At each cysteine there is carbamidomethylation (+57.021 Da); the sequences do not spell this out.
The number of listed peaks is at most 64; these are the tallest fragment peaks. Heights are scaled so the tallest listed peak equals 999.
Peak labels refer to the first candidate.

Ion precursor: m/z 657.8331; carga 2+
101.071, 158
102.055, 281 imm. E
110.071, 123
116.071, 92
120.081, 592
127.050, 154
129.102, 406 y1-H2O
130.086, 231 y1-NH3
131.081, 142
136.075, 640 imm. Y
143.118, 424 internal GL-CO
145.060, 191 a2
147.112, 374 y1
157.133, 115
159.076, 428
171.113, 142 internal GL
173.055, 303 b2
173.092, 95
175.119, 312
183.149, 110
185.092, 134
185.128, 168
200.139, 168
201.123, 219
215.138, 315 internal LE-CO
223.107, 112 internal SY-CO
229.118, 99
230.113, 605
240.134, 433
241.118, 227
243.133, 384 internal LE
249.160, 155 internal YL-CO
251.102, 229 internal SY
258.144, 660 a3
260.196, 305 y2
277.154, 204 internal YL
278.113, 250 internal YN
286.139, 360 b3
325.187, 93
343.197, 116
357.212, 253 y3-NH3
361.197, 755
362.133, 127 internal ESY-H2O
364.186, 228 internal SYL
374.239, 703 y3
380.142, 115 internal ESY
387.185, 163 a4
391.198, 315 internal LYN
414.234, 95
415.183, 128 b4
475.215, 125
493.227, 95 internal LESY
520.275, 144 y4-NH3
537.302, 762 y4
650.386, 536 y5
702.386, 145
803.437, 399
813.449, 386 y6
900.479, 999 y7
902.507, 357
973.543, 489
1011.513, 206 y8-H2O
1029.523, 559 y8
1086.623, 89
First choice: N[Deamidated]GLESYLYNLK
Certainty: 0.98
Competing matches: n/a
Formula: C60H91N13O20
Precursor error: +1.0 ppm
Intensity explained: 62%
Cleavages seen: 9 of 10
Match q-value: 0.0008
Protein: BiP (Q41074)
Organism: Phaeodactylum tricornutum

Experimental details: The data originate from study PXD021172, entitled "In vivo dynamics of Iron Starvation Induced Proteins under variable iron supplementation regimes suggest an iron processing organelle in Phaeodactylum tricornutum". Sample from Phaeodactylum tricornutum. Protease: trypsin. Data acquired on Q Exactive Plus.